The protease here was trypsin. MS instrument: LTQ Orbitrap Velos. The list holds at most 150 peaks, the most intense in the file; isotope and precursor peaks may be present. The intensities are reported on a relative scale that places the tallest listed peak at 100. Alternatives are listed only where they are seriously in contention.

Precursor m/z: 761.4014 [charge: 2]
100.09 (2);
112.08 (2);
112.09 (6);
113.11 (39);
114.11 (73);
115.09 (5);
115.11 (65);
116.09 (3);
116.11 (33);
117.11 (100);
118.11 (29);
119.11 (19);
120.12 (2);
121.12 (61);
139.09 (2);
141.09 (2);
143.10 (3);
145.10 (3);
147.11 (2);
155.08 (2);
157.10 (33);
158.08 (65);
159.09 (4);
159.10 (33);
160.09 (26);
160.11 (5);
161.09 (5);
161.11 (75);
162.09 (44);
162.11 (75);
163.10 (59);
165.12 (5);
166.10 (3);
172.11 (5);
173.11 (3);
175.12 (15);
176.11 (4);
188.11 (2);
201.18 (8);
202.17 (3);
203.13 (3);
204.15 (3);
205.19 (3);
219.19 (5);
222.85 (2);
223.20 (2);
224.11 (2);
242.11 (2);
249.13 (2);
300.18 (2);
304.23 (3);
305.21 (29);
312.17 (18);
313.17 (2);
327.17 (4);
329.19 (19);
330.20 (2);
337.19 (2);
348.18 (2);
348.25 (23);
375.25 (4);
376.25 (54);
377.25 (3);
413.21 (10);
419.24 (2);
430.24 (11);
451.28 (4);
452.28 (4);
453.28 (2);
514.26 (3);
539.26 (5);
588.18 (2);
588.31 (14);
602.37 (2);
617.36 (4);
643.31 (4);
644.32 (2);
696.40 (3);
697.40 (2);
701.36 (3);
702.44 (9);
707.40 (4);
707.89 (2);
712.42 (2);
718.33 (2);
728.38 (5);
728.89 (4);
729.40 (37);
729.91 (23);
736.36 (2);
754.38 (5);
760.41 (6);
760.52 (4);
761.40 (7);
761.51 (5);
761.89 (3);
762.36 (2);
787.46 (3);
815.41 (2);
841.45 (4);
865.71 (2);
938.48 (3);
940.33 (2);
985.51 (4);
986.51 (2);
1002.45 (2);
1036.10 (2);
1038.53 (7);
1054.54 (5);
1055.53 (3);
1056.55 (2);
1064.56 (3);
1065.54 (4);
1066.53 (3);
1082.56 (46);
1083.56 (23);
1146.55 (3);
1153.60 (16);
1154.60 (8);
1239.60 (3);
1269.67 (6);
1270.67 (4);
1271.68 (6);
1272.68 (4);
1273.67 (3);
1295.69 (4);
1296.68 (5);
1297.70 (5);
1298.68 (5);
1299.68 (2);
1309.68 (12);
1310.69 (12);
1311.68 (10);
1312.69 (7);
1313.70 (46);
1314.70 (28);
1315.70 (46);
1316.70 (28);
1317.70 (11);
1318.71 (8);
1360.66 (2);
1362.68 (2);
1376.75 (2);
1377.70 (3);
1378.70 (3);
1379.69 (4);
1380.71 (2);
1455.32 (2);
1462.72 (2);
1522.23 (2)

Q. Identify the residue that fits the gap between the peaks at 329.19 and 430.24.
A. A difference of 101.05 is observed; it matches threonine (T), residue mass 101.05.

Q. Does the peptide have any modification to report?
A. Yes, modified as follows: an iTRAQ 8-plex tag on the N-terminus and oxidation on M7.

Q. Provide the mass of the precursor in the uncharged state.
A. 1520.788 Da, from (m/z − 1.00728) × 2.

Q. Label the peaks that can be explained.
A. y1 175.12 | y3 329.19 | y4 430.24 | y6 588.31 | y12 1146.55 | b1 376.25 | b4 617.36 | b6 787.46 | y3-NH3 312.17 | y4-NH3 413.21 | y5-NH3 514.26 | y9-CH4SO 841.45 | y11-CH4SO 985.51 | y12-CH4SO 1082.56 | a1 348.25 | p-CH4SO^2+ 729.40 | p^2+ 761.40 | imm(R-NH3) 112.09 | tag ion 305.21 | reporter 113.11 | reporter 114.11 | reporter 115.11 | reporter 116.11 | reporter 117.11 | reporter 118.11 | reporter 119.11 | reporter 120.12 | reporter 121.12 | y3-NH3 iso1 313.17 | y3 iso1 330.20 | b1 iso1 377.25 | p-CH4SO^2+ iso1 729.91 | y11-CH4SO iso1 986.51 | y12-CH4SO iso1 1083.56

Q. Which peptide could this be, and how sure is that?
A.
1) [iTRAQ8plex]-APGSIGM[Oxidation]GTTPGR: 99%

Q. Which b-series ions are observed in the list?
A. b1, b4 and b6.